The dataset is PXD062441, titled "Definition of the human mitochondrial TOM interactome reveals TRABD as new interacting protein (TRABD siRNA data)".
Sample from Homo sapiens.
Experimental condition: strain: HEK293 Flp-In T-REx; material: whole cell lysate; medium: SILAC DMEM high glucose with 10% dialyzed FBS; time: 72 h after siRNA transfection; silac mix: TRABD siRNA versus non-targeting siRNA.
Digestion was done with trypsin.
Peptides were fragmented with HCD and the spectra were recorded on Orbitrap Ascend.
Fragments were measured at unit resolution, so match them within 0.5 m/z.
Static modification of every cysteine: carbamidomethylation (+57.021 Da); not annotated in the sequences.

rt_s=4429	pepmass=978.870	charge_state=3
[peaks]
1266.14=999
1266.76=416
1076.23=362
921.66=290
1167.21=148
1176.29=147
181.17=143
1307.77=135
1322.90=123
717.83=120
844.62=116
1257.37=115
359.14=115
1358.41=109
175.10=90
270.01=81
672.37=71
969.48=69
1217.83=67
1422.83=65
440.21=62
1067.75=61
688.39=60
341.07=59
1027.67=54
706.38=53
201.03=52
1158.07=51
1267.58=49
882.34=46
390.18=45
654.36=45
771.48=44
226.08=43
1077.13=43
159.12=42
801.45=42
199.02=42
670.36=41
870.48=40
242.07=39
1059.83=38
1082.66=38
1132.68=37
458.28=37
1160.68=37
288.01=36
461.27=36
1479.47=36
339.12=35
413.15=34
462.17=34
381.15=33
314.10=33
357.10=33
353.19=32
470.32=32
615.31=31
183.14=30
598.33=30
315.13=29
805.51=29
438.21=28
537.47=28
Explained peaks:
  615.31 y_6
  672.37 y_7
  771.48 y_8
  870.48 y_9
  969.48 y_10
  1307.77 y_13
  242.07 b_2
  357.10 b_3
  359.14 b_6++
  598.33 y_6-NH3
  339.12 b_3-H2O
  438.21 b_4-H2O
  801.45 b_7-NH3
  805.51 b_15-H2O++
  1266.14 b_24-H2O++
Proposed peptides:
#1 LQDVFNTVGADIIQLPQIVVVGTQSSGK[+8.0142]: 90%
PTMs: a heavy SILAC label on K28
Theoretical neutral mass: 2933.5953 Da
Matched intensity: 31%
Bond coverage: 9 of 27
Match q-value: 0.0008
Protein's organism: Homo sapiens
Measured neutral mass: 2933.588 Da
Order not shown by the fragments: L1-Q2, V4-N6, T7-L15, P16-I18, T23-K28